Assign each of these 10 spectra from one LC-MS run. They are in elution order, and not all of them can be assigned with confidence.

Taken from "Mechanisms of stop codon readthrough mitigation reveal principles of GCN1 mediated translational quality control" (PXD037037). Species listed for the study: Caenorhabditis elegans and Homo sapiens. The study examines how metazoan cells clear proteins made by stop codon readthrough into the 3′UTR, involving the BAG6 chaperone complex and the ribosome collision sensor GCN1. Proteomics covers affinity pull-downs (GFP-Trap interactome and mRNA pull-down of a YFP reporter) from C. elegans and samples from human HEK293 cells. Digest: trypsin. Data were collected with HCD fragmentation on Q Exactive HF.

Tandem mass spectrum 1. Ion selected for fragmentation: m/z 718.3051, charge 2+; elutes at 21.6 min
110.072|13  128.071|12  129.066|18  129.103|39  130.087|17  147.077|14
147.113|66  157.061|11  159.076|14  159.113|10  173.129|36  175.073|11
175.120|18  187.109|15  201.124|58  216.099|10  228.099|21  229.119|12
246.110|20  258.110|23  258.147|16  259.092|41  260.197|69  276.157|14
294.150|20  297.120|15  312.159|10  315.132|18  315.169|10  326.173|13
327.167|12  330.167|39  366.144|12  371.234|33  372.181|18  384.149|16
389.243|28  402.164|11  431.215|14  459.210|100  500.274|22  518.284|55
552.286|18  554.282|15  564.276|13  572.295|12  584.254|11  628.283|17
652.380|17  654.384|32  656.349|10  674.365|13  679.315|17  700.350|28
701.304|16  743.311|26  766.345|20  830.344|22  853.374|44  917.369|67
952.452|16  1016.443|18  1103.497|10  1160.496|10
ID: SSTGSVSSN(deam)GNYM(ox)K, very high, 99%
Fragment annotation:
  129.103 y1-H2O
  130.087 y1-NH3
  147.077 a2
  147.113 y1
  157.061 b2-H2O
  175.073 b2
  228.099 internal STG-H2O
  246.110 internal STG
  258.110 b3-H2O
  294.150 y2
  315.132 b4-H2O
  402.164 b5-H2O
  628.283 y5
  743.311 y6
  766.345 y7-CH4SO
  830.344 y7
  853.374 y8-CH4SO
  917.369 y8
  1016.443 y9
  1103.497 y10
  1160.496 y11

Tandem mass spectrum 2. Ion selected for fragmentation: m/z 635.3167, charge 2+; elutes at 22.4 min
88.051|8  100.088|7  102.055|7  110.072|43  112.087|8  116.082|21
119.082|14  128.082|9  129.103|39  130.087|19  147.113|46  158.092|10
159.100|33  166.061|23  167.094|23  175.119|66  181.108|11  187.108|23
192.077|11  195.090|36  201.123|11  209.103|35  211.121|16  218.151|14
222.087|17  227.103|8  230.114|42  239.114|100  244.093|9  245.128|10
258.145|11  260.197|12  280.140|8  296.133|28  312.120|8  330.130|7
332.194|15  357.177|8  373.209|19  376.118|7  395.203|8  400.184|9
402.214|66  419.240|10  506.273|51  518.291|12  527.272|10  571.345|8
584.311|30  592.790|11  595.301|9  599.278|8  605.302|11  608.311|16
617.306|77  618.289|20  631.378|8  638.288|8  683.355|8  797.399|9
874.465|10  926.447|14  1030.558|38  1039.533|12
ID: TQIENGVASGHR via the M+1 peak, moderate, 80%; alternatively TQ(deam)IENGVASGHR, very low, 10%
Either deamidation, or the instrument picked a heavier isotope.
Fragment annotation under the best match:
  102.055 immonium E
  110.072 immonium H
  112.087 immonium R-NH3
  158.092 y1-NH3
  175.119 y1
  230.114 b2
  527.272 y5
  683.355 y7
  797.399 y8
  926.447 y9
  1039.533 y10

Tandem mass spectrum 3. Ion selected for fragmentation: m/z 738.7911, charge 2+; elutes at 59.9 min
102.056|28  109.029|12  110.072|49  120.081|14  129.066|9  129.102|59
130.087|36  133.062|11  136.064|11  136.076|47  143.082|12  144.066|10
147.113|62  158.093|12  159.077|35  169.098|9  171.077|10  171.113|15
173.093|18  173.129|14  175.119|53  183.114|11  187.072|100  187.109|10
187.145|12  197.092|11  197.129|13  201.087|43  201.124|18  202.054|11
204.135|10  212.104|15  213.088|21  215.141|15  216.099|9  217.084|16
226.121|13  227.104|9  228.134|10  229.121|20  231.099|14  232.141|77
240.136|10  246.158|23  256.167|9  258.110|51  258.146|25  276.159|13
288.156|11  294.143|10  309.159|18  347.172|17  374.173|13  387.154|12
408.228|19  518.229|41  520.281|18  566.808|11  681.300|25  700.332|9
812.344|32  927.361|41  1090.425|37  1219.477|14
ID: DAAEYDMYGNN(deam)GR, very high, 98%
Fragment annotation:
  102.056 immonium E
  136.076 immonium Y
  143.082 internal AA
  158.093 y1-NH3
  159.077 a2
  173.093 internal AE-CO
  175.119 y1
  187.072 b2
  201.087 internal AE
  232.141 y2
  258.110 b3
  347.172 y3
  387.154 b4
  518.229 y5
  681.300 y6
  812.344 y7
  927.361 y8
  1090.425 y9
  1219.477 y10

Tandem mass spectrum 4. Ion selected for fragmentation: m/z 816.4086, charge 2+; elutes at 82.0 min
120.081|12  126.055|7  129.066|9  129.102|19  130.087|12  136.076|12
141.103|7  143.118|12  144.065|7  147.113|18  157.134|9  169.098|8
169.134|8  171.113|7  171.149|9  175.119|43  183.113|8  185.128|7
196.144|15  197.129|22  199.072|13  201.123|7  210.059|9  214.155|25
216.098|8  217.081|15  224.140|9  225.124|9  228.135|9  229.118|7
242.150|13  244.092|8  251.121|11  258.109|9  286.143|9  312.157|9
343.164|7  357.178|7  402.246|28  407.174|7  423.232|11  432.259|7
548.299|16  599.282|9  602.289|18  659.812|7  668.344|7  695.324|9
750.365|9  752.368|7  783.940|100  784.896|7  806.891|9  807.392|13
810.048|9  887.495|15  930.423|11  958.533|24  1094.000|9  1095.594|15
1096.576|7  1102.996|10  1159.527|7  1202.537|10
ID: MFQEHANEIVSVAR via the M+1 peak, high, 90%
Fragment annotation:
  120.081 immonium F
  175.119 y1
  251.121 a2
  357.178 internal NEI
  407.174 b3
  432.259 y4
  548.299 y10++
  807.392 p-NH3++
  887.495 y8
  958.533 y9
  1095.594 y10

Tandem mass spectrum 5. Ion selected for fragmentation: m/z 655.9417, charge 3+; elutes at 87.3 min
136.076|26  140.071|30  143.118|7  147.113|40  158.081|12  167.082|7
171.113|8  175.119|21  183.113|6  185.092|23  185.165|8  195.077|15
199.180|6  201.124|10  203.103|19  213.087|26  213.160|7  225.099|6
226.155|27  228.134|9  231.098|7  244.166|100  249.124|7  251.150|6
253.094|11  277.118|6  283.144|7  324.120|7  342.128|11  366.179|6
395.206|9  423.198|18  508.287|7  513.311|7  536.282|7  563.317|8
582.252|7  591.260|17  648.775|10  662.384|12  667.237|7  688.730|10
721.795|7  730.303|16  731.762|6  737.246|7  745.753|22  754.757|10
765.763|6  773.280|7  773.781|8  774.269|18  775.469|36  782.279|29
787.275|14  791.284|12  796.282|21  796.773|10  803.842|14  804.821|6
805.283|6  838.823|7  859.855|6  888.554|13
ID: ETEFYDAENQENTIPK plus a calcium ion in place of two protons (+37.947 Da), site not determined, low, 40%
Fragment annotation:
  136.076 immonium Y
  147.113 y1
  203.103 a2
  213.087 b2-H2O
  226.155 y2-H2O
  231.098 b2
  244.166 y2
  342.128 b3-H2O
  582.252 y10-H2O++
  591.260 y10++
  648.775 y11++
  721.795 y12-NH3++
  730.303 y12++
  803.842 y13++
  859.855 y14-NH3++

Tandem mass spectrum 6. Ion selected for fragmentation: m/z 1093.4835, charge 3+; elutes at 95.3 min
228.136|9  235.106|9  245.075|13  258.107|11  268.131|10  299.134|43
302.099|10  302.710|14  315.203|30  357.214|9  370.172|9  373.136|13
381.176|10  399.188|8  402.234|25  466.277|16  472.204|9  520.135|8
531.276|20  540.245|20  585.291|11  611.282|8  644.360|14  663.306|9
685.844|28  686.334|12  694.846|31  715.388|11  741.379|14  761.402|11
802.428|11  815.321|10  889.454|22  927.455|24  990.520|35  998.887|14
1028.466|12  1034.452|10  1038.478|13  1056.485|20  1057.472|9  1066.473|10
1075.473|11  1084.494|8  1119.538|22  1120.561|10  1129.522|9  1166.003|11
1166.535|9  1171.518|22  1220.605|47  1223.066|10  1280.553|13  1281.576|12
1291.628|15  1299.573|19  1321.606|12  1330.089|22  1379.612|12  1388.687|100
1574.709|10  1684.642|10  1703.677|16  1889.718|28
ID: KLDEGPTWEDQC(cam)DEDAPATETSSAIESPAK via the M+1 peak, very high, 99%
Fragment annotation:
  245.075 internal DE
  302.099 internal DEG
  315.203 y3
  357.214 b3
  373.136 internal EDQ
  399.188 internal PATE
  402.234 y4
  520.135 internal C(cam)DED
  531.276 y5
  644.360 y6
  685.844 y14-H2O++
  686.334 y14-NH3++
  694.846 y14++
  715.388 y7
  741.379 b7
  802.428 y8
  889.454 y9
  927.455 b8
  990.520 y10
  1038.478 b9-H2O
  1056.485 b9
  1119.538 y11
  1171.518 b10
  1220.605 y12
  1281.576 b11-H2O
  1291.628 y13
  1299.573 b11
  1388.687 y14
  1703.677 b14
  1889.718 b16

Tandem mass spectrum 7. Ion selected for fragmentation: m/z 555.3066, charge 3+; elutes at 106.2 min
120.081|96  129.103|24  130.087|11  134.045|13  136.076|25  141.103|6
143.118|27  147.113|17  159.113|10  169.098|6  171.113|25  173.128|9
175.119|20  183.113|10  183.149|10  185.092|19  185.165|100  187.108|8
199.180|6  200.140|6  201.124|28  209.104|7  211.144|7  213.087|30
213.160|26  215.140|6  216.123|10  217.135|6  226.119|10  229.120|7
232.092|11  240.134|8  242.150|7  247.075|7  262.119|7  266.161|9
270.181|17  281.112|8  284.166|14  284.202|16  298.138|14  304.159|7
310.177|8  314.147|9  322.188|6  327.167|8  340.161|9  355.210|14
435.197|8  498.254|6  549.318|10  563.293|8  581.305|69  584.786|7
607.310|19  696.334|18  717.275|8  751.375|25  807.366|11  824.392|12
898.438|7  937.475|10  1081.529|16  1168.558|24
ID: VIGLLSGSLQDPEAHK, very high, 99%
Fragment annotation:
  129.103 y1-H2O
  130.087 y1-NH3
  147.113 y1
  185.165 a2
  213.160 b2
  232.092 internal SGS
  266.161 y2-H2O
  270.181 b3
  298.138 internal PEA
  340.161 y6-NH3++
  355.210 y3
  435.197 internal PEAH
  563.293 y5-H2O
  581.305 y5
  584.786 y11++
  696.334 y6
  807.366 y7-NH3
  824.392 y7
  937.475 y8
  1081.529 y10
  1168.558 y11

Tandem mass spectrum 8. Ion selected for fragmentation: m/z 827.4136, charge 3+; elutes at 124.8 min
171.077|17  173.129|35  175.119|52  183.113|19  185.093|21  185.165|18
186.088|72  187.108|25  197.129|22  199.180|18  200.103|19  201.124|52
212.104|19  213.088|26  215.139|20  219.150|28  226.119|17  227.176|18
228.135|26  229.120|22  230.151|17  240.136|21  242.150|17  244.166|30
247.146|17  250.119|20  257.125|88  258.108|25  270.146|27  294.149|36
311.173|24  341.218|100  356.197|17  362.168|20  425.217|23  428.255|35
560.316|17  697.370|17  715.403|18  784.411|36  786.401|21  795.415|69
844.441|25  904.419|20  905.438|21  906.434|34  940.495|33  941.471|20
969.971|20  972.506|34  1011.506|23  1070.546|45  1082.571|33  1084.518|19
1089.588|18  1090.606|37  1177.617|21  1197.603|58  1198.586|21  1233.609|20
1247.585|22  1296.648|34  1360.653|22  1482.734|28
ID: VFDPSTASSSLSQTVQESTVSPPK via the M+1 peak, high, 90%
Fragment annotation:
  219.150 a2
  244.166 y2
  247.146 b2
  341.218 y3
  362.168 b3
  428.255 y4
  715.403 y7
  844.441 y8
  972.506 y9

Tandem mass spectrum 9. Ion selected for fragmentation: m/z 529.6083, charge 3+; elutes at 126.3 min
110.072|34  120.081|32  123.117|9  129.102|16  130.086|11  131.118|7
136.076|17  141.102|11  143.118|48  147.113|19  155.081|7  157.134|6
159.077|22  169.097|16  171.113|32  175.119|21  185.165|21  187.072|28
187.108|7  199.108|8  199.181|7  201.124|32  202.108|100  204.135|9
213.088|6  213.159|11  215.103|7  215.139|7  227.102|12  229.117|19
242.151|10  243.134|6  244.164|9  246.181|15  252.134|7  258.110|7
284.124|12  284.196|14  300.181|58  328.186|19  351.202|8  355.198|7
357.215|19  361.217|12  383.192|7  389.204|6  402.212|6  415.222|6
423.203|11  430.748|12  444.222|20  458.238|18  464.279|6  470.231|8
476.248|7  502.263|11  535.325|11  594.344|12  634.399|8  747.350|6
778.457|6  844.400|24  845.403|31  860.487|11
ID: DAAPATEAPEVALFGK, very high, 99%
Fragment annotation:
  120.081 immonium F
  129.102 y1-H2O
  130.086 y1-NH3
  147.113 y1
  159.077 a2
  187.072 b2
  187.108 y2-NH3
  204.135 y2
  258.110 b3
  351.202 y3
  430.748 y8++
  535.325 y5
  634.399 y6
  860.487 y8

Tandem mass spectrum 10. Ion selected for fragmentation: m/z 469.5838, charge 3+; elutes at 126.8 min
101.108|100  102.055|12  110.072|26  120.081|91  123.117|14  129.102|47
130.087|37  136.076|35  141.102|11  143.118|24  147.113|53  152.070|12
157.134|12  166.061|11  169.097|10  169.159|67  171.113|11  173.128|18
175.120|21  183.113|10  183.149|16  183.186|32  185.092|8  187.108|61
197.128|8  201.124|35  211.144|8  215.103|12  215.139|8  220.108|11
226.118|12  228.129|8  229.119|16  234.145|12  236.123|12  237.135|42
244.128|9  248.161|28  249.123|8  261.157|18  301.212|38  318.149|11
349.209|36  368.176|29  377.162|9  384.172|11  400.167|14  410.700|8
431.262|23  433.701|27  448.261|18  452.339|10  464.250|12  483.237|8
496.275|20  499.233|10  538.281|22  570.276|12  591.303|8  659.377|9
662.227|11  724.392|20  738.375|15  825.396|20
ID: VHM(diox)VAIDIFTTK, high, 85%
Fragment annotation:
  101.108 immonium K
  110.072 immonium H
  120.081 immonium F
  129.102 y1-H2O
  130.087 y1-NH3
  147.113 y1
  237.135 b2
  248.161 y2
  349.209 y3
  400.167 b3
  496.275 y4
  499.233 b4
  570.276 b5
  724.392 y6